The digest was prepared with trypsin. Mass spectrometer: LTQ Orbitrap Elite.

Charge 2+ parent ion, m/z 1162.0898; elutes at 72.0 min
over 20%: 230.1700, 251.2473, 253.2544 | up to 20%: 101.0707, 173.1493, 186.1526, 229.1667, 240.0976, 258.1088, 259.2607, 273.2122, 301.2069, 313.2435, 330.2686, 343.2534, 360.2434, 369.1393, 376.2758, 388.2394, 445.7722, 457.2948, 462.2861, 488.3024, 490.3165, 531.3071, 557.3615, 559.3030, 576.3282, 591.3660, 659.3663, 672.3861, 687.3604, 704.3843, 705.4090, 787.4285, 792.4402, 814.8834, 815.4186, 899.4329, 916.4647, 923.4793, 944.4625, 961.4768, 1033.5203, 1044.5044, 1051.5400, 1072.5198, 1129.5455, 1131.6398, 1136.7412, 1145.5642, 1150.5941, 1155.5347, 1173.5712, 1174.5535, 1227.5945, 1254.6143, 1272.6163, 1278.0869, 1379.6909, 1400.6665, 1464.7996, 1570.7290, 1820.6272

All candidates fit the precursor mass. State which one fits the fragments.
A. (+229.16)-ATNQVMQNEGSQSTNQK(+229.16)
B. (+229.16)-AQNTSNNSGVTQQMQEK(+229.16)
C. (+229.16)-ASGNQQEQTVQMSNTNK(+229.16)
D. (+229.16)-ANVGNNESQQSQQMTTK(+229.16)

C
In terms of matched b and y ions, the counts are 3 for A, 2 for B, 15 for C and 2 for D.

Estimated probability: 99%
Interpreted peaks:
101.0707	Q immonium
230.1700	intact tag
273.2122	a1
301.2069	b1
360.2434	a2
376.2758	y1
388.2394	b2
490.3165	y2
531.3071	a4
559.3030	b4
591.3660	y3
659.3663	a5
687.3604	b5
705.4090	y4
787.4285	a6
792.4402	y5
815.4186	b6
916.4647	a7
923.4793	y6
944.4625	b7
1033.5203	y7-H2O
1051.5400	y7
1072.5198	b8
1173.5712	b9
1254.6143	b10-H2O